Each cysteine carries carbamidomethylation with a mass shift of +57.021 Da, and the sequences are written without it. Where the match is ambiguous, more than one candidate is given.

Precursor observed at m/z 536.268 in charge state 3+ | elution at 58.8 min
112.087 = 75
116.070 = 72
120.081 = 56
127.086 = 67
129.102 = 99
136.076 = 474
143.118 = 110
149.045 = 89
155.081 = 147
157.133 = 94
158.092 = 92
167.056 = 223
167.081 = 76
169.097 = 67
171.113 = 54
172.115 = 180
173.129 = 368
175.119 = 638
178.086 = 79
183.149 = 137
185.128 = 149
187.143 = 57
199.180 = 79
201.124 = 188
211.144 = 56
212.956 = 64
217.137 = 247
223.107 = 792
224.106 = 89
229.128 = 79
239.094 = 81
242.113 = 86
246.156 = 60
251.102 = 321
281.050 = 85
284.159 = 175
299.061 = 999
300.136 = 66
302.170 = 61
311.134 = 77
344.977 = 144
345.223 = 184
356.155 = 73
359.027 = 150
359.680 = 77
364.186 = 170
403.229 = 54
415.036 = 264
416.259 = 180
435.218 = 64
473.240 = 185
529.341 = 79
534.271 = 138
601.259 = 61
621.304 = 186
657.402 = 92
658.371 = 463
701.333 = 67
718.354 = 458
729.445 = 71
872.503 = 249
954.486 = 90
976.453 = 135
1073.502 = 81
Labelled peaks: immonium R-NH3 (112.09); immonium Y (136.08); y1-NH3 (158.09); y1 (175.12); a2 (223.11); int. PGS (242.11); b2 (251.10); int. PGSN (356.16); y6 2+ (359.68); b3 (364.19); y3 (403.23); b4 (435.22); y4 (534.27); y5 (621.30); y6-NH3 (701.33); y6 (718.35); y9 (976.45); y10 (1073.50)
Candidates, best first:
1. SYLAVPGSNPSMIDR [0.99]
Modifications: none | Molecular formula: C69H111N19O23S | Matched intensity: 37% | Cleavages seen: 10 of 14 | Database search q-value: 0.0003 | Protein match: Citryl-CoA lyase (HYPDE_38943, N0B8U3) | Residues: 16-30 | Observed mass: 1605.782 Da

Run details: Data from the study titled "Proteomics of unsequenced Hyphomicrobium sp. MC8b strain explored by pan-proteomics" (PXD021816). The sample was obtained from Hyphomicrobium sp. MC8b. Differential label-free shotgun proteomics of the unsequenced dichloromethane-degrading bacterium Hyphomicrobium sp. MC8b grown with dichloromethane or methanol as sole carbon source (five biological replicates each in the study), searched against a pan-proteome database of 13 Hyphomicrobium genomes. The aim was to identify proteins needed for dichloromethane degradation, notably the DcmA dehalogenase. Sample details: strain: MC8b; material: cells; medium: mineral minimal medium; time: exponential phase; genome: PRJEB40967. Peptides were generated by digestion with trypsin. Which instrument? Q Exactive HF.